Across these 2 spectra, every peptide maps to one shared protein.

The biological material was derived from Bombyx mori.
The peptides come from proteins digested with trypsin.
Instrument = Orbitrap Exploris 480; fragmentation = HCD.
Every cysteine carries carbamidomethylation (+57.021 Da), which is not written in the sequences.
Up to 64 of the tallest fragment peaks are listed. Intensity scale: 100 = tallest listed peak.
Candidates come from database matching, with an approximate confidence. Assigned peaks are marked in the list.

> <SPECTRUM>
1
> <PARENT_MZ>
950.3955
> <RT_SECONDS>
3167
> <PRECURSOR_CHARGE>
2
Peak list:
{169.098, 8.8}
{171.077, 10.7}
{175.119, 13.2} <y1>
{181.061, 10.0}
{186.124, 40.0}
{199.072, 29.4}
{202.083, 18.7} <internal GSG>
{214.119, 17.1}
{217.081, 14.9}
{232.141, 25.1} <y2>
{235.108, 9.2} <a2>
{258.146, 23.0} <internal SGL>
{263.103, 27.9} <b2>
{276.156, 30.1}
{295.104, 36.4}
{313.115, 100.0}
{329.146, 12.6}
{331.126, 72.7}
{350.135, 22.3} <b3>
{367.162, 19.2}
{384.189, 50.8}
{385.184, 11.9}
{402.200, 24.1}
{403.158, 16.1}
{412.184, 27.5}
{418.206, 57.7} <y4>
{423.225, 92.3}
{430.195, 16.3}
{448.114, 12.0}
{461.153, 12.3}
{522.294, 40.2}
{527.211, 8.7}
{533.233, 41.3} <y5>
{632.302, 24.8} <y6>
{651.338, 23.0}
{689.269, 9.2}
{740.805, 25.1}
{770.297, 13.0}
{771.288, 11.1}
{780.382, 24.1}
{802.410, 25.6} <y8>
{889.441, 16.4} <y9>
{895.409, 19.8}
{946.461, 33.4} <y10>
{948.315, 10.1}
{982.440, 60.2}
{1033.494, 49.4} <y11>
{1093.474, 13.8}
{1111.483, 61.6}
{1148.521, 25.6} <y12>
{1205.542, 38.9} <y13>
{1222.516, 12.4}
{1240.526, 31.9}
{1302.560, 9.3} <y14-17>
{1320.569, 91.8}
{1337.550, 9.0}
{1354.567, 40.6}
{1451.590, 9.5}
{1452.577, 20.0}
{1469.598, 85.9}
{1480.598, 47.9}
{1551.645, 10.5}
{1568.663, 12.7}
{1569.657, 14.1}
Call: FDSACNGDSGSGLVDGEGR (0.99)
Likely co-fragmented peptide: ESNVDNEESDEEVFEK, 2+, precursor 949.89. Ions: 217.081 is b2, 276.156 is y2, 331.126 is b3, 423.225 is y3, 430.195 is b4, 522.294 is y4, 651.338 is y5, 780.382 is y6, 895.409 is y7, 982.440 is y8, 1111.483 is y9, 1240.526 is y10, 1354.567 is y11, 1469.598 is y12, 1568.663 is y13

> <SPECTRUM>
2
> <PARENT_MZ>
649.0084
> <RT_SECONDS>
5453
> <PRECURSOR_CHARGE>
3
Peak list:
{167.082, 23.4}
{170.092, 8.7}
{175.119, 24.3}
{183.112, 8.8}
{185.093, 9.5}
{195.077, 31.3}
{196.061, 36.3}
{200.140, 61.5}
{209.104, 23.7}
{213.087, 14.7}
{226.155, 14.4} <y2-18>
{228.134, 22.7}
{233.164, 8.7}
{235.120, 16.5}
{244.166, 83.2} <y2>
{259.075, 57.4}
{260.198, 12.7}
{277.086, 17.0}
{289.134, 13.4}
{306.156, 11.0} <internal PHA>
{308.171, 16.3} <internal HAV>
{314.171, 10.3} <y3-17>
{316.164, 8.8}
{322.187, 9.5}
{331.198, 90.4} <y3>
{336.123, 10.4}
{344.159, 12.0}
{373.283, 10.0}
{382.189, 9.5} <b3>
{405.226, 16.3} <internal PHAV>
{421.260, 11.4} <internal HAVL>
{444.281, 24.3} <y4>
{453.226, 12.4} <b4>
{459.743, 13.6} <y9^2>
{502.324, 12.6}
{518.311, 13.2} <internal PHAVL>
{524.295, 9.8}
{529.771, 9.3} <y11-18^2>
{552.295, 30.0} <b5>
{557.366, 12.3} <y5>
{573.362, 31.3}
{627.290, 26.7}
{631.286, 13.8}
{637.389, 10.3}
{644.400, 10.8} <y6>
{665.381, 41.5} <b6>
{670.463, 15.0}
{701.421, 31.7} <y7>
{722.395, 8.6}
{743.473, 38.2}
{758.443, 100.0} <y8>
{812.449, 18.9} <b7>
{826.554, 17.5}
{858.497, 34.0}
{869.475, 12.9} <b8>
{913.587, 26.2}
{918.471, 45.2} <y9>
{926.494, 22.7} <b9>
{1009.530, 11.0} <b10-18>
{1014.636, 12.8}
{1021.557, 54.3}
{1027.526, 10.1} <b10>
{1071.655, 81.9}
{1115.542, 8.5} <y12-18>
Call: FPHAVLFGGTCGGSIISPK (0.99)
Likely co-fragmented peptide: NIGTSGVALVIVR, 2+, precursor 649.89. Ions: 175.119 is y1, 228.134 is b2, 670.463 is y6, 826.554 is y8, 913.587 is y9, 1014.636 is y10, 1071.655 is y11

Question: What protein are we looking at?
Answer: Scolexin (100101171, Q1HPY5).

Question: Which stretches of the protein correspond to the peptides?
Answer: FPHAVLFGGTCGGSIISPK (57-75), FDSACNGDSGSGLVDGEGR (226-244).

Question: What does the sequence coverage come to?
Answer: That is 38 of 283 residues, so 13%.